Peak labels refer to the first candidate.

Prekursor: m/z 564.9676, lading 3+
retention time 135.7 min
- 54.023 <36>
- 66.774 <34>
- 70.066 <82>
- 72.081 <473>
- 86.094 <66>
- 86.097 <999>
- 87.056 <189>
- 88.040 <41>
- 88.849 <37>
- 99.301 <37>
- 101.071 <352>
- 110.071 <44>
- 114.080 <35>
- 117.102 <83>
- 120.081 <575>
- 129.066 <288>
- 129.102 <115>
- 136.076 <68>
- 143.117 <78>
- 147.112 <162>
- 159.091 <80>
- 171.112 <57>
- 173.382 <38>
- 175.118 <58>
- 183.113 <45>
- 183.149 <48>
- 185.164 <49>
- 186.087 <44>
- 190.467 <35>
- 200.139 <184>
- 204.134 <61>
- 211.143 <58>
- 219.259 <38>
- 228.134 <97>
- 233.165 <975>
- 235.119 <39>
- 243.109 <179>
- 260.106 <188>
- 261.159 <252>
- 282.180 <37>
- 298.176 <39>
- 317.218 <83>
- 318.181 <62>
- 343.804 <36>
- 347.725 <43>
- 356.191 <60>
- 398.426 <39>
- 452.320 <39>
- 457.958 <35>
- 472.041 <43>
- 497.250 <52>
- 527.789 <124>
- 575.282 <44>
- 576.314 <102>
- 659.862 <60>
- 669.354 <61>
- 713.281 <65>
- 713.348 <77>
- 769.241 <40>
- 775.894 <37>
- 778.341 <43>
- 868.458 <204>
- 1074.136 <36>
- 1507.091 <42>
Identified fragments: 70.066 -> P immonium; 72.081 -> V immonium; 86.097 -> L/I immonium; 87.056 -> N immonium; 88.040 -> D immonium; 101.071 -> a2; 110.071 -> H immonium; 129.066 -> b2; 129.102 -> y1-H2O; 143.117 -> LG-CO internal; 147.112 -> y1; 159.091 -> W immonium; 171.112 -> LG internal; 186.087 -> AN internal; 200.139 -> NI-CO internal; 204.134 -> y2; 228.134 -> NI internal; 235.119 -> PH internal; 243.109 -> b3; 260.106 -> VC[Carbamidomethyl] internal; 317.218 -> y3; 356.191 -> b4; 527.789 -> y9^2+; 576.314 -> y10^2+; 669.354 -> y11^2+
What it could be:
  GANIWPHVC[Carbamidomethyl]IIDLGK (prob. 99%)
PTMs: carbamidomethylation on C9; Formula: C77H121N21O20S; Theoretical neutral mass: 1691.8817 Da; Precursor mass error: -0.5 ppm; Cleavages seen: 8 of 14; From protein: NAD dependent epimerase/dehydratase (CNAG_02673, J9VN50); Protein positions: 230-244; Species: Cryptococcus neoformans; Order taken from the database: G1-A2, H7-D12

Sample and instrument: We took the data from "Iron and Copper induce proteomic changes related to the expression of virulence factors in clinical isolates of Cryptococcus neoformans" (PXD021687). Organism(s): Cryptococcus neoformans VNI. Cells were broken by bead beating in lysis buffer and the cytoplasmic extract was cleaned on a concentrator gel. Proteins were reduced, alkylated and digested in-gel with trypsin. Label-free nanoLC-MS/MS was run on an EASY-nLC1000 with a Q Exactive HF. Conditions of this sample: strain: clinical isolate 2807 (VNI); material: cytoplasmic protein extract of yeast cells; medium: minimal medium. Protein digestion was performed with trypsin. Recorded on Q Exactive HF.